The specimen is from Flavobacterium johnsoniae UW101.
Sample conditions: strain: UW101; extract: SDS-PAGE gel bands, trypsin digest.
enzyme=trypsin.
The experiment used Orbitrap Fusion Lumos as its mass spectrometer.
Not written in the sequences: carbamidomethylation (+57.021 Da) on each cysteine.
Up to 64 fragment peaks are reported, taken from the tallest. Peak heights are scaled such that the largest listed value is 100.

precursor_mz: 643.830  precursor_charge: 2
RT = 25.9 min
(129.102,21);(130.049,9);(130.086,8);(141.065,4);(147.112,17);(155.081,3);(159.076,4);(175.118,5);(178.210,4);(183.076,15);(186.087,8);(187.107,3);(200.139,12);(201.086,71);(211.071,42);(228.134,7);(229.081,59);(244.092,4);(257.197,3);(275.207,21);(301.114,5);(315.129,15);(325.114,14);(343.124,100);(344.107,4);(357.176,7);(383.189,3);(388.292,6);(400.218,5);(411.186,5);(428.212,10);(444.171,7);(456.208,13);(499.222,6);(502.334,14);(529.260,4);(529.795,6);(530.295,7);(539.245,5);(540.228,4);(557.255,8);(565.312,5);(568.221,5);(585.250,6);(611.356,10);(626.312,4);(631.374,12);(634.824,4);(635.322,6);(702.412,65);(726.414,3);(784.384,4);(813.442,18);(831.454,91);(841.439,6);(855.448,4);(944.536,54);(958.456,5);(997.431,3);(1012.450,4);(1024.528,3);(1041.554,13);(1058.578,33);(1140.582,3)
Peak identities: 129.10 is y1-H2O; 130.05 is a1; 130.09 is y1-NH3; 147.11 is y1; 186.09 is AN internal; 200.14 is NL-CO internal; 201.09 is a2; 211.07 is b2-H2O; 228.13 is NL internal; 229.08 is b2; 244.09 is EN internal; 257.20 is y2-H2O; 275.21 is y2; 315.13 is a3; 325.11 is b3-H2O; 343.12 is b3; 357.18 is NLE internal; 388.29 is y3; 428.21 is a4; 444.17 is EAEN internal; 456.21 is b4; 502.33 is y4; 529.80 is y9++; 530.30 is y9++ M+1; 557.26 is a5; 565.31 is y10++; 568.22 is b5-NH3; 585.25 is b5; 631.37 is y5; 634.82 is precursor-H2O++; 635.32 is precursor-NH3++; 702.41 is y6; 813.44 is y7-H2O; 831.45 is y7; 944.54 is y8; 1012.45 is b9; 1041.55 is y9-NH3; 1058.58 is y9
Leading candidate: (+42.01)-DANLEAENIKK
Reliability: probable, 85%
Calculated monoisotopic mass: 1285.6514 Da; Backbone bonds with an ion: 10 of 10; Organism: Flavobacterium johnsoniae; Neutral mass: 1285.645 Da; Order not fixed by the main ion series: none